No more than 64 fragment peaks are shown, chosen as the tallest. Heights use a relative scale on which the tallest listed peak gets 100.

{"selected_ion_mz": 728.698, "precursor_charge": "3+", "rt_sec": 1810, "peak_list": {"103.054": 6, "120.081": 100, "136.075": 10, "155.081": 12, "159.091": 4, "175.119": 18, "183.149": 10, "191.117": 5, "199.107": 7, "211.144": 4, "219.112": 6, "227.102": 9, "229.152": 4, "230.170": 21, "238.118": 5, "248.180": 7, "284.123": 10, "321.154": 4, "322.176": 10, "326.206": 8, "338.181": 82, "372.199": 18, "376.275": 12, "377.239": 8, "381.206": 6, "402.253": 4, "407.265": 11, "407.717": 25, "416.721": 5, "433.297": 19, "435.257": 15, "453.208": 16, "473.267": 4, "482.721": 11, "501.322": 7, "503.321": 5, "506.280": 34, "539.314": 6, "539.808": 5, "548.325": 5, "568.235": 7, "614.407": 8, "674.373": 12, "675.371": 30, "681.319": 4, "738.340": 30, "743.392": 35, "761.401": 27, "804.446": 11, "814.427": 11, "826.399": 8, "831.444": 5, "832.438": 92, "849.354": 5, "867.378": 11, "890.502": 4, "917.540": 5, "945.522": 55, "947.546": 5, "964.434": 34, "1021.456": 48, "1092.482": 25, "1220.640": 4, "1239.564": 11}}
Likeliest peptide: [+229.1629]-FEPASALFAGPEGLDDYR (0.99)
Modifications: a TMT 6/10/11-plex tag on the N-terminus
Chemical formula: C97[13C]4H147N22[15N]O31
Share of listed intensity explained: 71%
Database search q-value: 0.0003
Explained peaks: 120.081 = Imm-F, 136.075 = Imm-Y, 155.081 = int. GP, 175.119 = y1+, 191.117 = int. FA-CO, 199.107 = int. EP-CO, 219.112 = int. FA, 227.102 = int. EP, 230.170 = whole tag, 284.123 = int. GPE, 321.154 = y2-NH3+, 338.181 = y2+, 377.239 = b1+, 453.208 = y3+, 482.721 = y8++, 506.280 = b2+, 568.235 = y4+, 674.373 = b4+, 681.319 = y5+, 738.340 = y6+, 743.392 = b5-H2O+, 761.401 = b5+, 804.446 = a6+, 814.427 = b6-H2O+, 832.438 = b6+, 867.378 = y7+, 945.522 = b7+, 964.434 = y8+, 1021.456 = y9+, 1220.640 = b10+, 1239.564 = y11+

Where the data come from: The sample under study is from Qipengyuania flava. Recorded for this sample: strain: 21-3; genome: CP032228; material: cells; genotype: wild type; medium: 2216E marine broth in artificial seawater. The sample was digested using trypsin. Acquisition details: instrument Q Exactive Plus, fragmentation HCD.